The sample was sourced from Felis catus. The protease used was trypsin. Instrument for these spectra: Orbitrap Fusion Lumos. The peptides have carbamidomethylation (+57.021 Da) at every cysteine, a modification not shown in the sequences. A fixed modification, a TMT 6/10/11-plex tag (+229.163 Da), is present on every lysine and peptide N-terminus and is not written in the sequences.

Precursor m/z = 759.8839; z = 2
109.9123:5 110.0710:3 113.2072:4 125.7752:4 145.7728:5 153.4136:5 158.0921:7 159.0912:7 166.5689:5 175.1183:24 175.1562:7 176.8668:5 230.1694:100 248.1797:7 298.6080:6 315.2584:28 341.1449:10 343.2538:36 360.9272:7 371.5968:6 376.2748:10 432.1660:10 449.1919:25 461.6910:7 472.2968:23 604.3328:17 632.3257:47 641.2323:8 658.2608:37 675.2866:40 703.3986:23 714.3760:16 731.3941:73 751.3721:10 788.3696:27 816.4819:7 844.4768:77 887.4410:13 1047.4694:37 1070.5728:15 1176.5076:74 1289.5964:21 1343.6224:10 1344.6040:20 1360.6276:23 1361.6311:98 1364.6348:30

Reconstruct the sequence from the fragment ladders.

At charge 2+, a precursor m/z of 759.8839 gives a neutral mass of 1517.753 Da.

y ladder, starting at 19.018 for water plus a proton, read from the C-terminus:
y1 175.1183: +156.1005 = R
y3 449.1919: +274.0736 = a gap consistent with C(+57.02) + N
y5 675.2866: +226.0947 = a gap consistent with E + P
y6 788.3696: +113.0830 = L/I
y7 887.4410: +99.0714 = V
y8 1047.4694: +160.0284 = C(+57.02)
y9 1176.5076: +129.0382 = E
The whole peptide (MH+) lies 342.25 above the last y ion, matching L/I with the terminal +229.16

Beginning at a proton (1.007), read the b ions from the N-terminus:
b1 343.2538: +342.2465 = L/I with the terminal +229.16
b2 472.2968: +129.0430 = E
b3 632.3257: +160.0289 = C(+57.02)
b4 731.3941: +99.0684 = V
b5 844.4768: +113.0827 = L/I
b7 1070.5728: +226.0960 = a gap consistent with E + P
MH+ - H2O - last b ion: 430.18 = an open gap

Sequence with mass gaps: LECVL{226.0960}{274.0736}R. Mass does not tell L from I, so L stands for either.

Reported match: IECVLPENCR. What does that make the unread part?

- PE: calculated 226.095, observed 226.0960
- NC(cam): calculated 274.074, observed 274.0736
The peptide's calculated mass is 1517.753 Da.

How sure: 99%
Matched peaks: 230.1694 [tag ion], 844.4768 [b5], 1176.5076 [y9], 731.3941 [b4], 632.3257 [b3], 675.2866 [y5], 658.2608 [y5-NH3], 1047.4694 [y8], 343.2538 [b1], 315.2584 [a1], 788.3696 [y6], 449.1919 [y3], 175.1183 [y1], 472.2968 [b2], 703.3986 [a4], 604.3328 [a3], 1070.5728 [b7], 887.4410 [y7], 432.1660 [y3-NH3], 751.3721 [parent-NH3++], 341.1449 [int(PEN)], 816.4819 [a5], 158.0921 [y1-NH3]